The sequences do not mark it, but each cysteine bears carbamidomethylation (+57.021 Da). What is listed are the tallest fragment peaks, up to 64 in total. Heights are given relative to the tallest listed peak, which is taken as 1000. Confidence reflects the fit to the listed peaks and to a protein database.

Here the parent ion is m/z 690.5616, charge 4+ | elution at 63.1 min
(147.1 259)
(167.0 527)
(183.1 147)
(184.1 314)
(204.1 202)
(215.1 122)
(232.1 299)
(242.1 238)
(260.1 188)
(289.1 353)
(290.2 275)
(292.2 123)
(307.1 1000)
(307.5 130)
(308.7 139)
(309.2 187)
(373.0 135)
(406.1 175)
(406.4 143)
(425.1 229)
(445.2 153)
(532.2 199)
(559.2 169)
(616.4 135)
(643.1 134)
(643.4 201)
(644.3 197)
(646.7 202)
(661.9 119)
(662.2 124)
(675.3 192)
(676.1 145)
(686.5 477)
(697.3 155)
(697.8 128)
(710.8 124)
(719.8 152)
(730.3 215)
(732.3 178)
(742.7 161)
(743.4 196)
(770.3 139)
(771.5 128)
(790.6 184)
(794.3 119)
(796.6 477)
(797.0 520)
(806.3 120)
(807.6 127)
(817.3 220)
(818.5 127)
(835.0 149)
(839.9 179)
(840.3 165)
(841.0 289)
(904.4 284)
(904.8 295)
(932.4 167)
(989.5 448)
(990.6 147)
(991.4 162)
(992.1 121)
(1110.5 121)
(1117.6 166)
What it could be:
* QMICAGYKEGGTDACKGDSGGPLVCK (very high)
Modified residues: only the fixed ones; Formula: C112H183N33O40S4; Theoretical neutral mass: 2758.2183 Da; Bonds covered: 14 of 25; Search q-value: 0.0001; Protein's organism: Mus musculus; Observed mass: 2758.217 Da; Order not fixed by the main ion series: Q1-M2, C4-K8, G10-T12, D13-C15, P22-L23
Peak identities:
ion	m/z
y1	147.1
y2	307.1
y3	406.1
y5	616.4
y5++	308.7
y7	730.3
y8	817.3
y9	932.4
y10	989.5
y11	1117.6
y14++	732.3
y17++	839.9
y18++	904.4
y23+++	796.6
b2	260.1
y2-H2O	289.1
b2-H2O	242.1
b7-H2O	806.3
b13-H2O++	697.3
a2	232.1
a10	1110.5
y8 isotope	818.5
y10 isotope	990.6

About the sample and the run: The analysed material came from Mus musculus. Digestion of the proteins employed trypsin. The fragment scans are low resolution (about ±0.5 m/z).